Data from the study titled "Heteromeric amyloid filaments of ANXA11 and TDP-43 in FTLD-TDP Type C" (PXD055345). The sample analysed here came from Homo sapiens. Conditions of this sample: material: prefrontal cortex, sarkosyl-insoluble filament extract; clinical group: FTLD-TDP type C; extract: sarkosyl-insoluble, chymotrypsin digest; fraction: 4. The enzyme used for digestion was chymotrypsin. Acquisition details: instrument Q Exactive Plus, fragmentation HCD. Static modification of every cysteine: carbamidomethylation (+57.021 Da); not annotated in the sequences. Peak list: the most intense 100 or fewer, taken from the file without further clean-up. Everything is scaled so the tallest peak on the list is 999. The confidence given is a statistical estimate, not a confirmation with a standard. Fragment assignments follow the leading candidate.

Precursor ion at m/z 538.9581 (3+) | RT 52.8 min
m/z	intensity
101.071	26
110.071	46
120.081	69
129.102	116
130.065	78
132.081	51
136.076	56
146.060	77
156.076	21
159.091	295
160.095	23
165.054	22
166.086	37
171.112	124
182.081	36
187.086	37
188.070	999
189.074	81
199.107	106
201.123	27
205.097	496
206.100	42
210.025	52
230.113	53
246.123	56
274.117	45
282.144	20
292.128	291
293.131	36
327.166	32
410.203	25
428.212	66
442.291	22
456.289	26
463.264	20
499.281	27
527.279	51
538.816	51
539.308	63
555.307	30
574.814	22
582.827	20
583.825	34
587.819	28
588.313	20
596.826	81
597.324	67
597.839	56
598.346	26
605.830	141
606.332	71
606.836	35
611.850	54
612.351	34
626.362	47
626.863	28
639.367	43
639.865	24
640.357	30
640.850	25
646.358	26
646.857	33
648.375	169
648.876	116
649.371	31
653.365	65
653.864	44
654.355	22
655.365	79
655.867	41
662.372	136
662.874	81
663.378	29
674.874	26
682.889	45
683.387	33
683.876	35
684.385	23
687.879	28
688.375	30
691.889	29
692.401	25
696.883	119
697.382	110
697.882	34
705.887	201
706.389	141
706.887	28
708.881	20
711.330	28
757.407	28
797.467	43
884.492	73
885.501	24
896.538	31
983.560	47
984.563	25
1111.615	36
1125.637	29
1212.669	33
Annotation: immonium Q 101.071, immonium W 159.091, immonium W+i 160.095, a2 171.112, y1-H2O 187.086, b2 199.107, int(SI) 201.123, y1 205.097, y1+i 206.100, int(TQ) 230.113, y2-H2O 274.117, b3-H2O 282.144, y2 292.128, y2+i 293.131, int(PTQ) 327.166, b4-H2O 410.203, b4 428.212, b8^2 463.264, b5 527.279, b11-H2O^2 596.826, b11-H2O^2+i 597.324, b11^2 605.830, b11^2+i 606.332, b11^2+2i 606.836, b12-H2O^2 653.365, b12-H2O^2+i 653.864, b12^2 662.372, b12^2+i 662.874, b12^2+2i 663.378, b13-H2O^2 696.883, b13-H2O^2+i 697.382, b13-H2O^2+2i 697.882, b13^2 705.887, b13^2+i 706.389, b13^2+2i 706.887, y12^2 708.881, y13^2 757.407
Likeliest peptide: TPTQVKNRPTSISW (0.99)
Modified residues: none
Precursor mass error: -0.1 ppm
Explained intensity: 47%
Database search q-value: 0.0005
Precursor neutral mass: 1613.852 Da